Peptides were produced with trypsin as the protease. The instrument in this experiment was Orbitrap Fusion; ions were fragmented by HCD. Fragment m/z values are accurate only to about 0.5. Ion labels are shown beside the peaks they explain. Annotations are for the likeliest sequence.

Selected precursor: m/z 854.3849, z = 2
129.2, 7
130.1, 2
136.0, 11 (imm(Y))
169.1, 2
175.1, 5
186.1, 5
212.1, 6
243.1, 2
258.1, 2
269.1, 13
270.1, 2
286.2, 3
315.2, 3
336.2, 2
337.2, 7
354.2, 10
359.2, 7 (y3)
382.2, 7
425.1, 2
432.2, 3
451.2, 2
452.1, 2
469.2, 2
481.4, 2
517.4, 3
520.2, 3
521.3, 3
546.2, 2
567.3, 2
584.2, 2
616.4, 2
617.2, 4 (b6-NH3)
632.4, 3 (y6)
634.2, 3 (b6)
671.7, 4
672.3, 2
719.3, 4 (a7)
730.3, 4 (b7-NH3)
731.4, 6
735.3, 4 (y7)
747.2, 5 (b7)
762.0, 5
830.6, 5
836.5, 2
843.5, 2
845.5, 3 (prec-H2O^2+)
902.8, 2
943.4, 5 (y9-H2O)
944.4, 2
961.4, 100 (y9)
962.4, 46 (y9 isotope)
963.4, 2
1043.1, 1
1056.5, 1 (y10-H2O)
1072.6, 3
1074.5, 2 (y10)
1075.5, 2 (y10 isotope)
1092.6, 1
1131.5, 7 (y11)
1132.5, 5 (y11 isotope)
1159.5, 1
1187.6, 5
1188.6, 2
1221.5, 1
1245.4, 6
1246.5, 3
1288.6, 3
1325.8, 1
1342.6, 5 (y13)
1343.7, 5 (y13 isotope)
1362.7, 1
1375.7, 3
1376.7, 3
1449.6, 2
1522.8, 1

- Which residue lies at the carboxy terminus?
  That is arginine (R).

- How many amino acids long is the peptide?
  Residue count: 16.

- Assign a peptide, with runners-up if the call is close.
  SDYPNGIPECGTDALR
Conf.: 0.99